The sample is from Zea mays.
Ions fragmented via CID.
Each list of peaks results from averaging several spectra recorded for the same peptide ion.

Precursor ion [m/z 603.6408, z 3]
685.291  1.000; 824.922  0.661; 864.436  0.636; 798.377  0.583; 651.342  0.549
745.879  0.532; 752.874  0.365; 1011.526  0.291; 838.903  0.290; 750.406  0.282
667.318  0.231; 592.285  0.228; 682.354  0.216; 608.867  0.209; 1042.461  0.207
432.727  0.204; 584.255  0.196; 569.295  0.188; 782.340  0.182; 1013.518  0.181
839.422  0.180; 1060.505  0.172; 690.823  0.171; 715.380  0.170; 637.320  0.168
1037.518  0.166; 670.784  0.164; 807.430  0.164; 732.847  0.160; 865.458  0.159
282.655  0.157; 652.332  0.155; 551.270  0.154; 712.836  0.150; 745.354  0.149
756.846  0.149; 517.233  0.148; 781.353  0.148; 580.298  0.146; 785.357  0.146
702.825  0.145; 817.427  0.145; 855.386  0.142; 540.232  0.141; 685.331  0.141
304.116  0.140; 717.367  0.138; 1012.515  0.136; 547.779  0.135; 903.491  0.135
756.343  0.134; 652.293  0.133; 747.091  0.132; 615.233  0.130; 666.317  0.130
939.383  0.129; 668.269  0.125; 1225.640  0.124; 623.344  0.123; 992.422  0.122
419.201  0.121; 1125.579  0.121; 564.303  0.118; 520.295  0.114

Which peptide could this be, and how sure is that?
LLAHESVGGFLTHAGWN
Reliability: 0.99

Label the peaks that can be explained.
584.255 [y5]; 685.291 [y6]; 798.377 [y7]; 756.343 [y14^2]; 564.303 [b5]; 282.655 [b5^2]; 651.342 [b6]; 750.406 [b7]; 807.430 [b8]; 864.436 [b9]; 432.727 [b9^2]; 1011.526 [b10]; 1225.640 [b12]; 717.367 [b14^2]; 745.879 [b15^2]; 838.903 [b16^2]; 668.269 [y6-NH3]; 781.353 [y7-NH3]; 1042.461 [y10-NH3]; 839.422 [y16-H2O^2]; 623.344 [a6]; 756.846 [y14^2 iso1]; 1012.515 [b10 iso1]

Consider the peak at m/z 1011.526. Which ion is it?
m/z 1011.526 corresponds to b10, i.e. the first 10 residues (LLAHESVGGF), charge 1+.

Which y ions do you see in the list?
y5, y6, y7 and y14.